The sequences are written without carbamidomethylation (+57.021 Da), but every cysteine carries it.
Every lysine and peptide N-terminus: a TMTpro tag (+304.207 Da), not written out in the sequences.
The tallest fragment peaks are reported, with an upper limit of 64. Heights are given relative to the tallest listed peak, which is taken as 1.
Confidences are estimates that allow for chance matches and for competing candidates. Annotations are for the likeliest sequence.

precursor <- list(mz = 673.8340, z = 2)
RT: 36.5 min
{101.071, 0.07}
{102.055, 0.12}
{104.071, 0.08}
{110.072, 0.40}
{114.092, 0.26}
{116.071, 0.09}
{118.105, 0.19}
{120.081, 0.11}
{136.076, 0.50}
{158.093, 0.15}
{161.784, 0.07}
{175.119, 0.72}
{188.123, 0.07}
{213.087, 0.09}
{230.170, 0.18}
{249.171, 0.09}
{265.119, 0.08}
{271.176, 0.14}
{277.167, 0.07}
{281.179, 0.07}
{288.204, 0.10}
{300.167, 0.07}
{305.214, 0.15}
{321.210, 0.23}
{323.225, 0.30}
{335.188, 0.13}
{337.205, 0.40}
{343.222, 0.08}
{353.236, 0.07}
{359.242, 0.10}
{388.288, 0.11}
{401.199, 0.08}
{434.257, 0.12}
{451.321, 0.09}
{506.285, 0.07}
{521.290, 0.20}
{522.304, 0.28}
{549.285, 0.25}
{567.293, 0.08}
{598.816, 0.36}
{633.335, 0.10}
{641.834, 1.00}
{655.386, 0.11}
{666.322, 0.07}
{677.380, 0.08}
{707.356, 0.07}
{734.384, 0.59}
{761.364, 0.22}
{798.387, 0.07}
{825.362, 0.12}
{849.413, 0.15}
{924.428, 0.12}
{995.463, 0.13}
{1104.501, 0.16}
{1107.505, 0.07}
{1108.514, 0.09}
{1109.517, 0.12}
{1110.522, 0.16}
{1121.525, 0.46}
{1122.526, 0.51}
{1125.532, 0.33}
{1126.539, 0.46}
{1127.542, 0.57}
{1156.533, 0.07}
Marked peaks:
m/z 175.119: y1 +R
m/z 288.204: y2 +L
m/z 359.242: y3 +A
m/z 522.304: y4 +Y
m/z 798.387: y6 +M[+15.9949]E
m/z 434.257: b1 +E
m/z 549.285: b2 +D
m/z 825.362: b4 +M[+15.9949]E
m/z 158.093: y1-NH3
m/z 271.176: y2-NH3
m/z 633.335: y5-H2O
m/z 734.384: y6-CH4SO
m/z 849.413: y7-CH4SO
m/z 761.364: b4-CH4SO
m/z 924.428: b5-CH4SO
m/z 995.463: b6-CH4SO
m/z 521.290: a2
m/z 641.834: precursor-CH4SO^2+
m/z 102.055: imm E
m/z 136.076: imm Y
m/z 305.214: whole tag
Putative peptide: EDM[+15.9949]EYALR
Estimated probability: 99%
Chemical formula: C51[13C]7H92N12[15N]2O20S
Precursor error: +1.9 ppm
Matched intensity: 42%
Bond coverage: 6 of 7
Protein: Serine/arginine-rich splicing factor 9 (SRSF9, Q13242)
Observed mass: 1345.653 Da
Order not fixed by the main ion series: M3-E4

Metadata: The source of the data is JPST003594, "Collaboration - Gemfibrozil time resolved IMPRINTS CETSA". Sampled organism(s): Homo sapiens. Experimental condition: strain: PC3; fraction: 17. Proteins were subjected to digestion with trypsin. MS/MS on Q Exactive, fragmentation by HCD.